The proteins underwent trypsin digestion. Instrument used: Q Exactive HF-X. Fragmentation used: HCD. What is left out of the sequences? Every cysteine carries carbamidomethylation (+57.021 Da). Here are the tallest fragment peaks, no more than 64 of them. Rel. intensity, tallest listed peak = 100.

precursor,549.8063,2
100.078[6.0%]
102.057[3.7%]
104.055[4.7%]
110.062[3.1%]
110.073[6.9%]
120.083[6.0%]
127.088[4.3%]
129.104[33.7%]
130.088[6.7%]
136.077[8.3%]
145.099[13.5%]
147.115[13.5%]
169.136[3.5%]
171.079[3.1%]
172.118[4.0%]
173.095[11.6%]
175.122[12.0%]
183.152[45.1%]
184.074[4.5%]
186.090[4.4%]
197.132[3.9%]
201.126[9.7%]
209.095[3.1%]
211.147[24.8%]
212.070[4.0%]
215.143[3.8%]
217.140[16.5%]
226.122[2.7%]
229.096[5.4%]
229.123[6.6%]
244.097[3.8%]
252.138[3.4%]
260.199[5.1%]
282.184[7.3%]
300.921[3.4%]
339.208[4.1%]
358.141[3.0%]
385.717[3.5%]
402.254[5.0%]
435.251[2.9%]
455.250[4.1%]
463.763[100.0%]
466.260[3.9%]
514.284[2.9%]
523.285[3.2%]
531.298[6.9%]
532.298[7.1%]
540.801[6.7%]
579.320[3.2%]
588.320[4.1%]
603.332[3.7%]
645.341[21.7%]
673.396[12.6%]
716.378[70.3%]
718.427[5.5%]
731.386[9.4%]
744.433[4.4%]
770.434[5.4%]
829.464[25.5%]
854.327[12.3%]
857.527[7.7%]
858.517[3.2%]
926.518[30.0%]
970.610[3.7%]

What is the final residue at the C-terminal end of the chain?
That is arginine (R).

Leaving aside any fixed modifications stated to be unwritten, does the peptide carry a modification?
None to report.

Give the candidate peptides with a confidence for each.
  ATPLANENIR: 99%

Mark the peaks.
  463.763 y8^2+
  716.378 y6
  183.152 int PL-28
  926.518 y8
  829.464 y7
  211.147 int PL
  645.341 y5
  145.099 a2
  175.122 y1
  173.095 b2
  282.184 int PLA
  531.298 y4
  540.801 p-18^2+
  402.254 y3
  186.090 int AN
  455.250 y8-17^2+
  244.097 int NE
  102.057 Imm-E
  252.138 b3-18
  358.141 int NEN
  514.284 y9^2+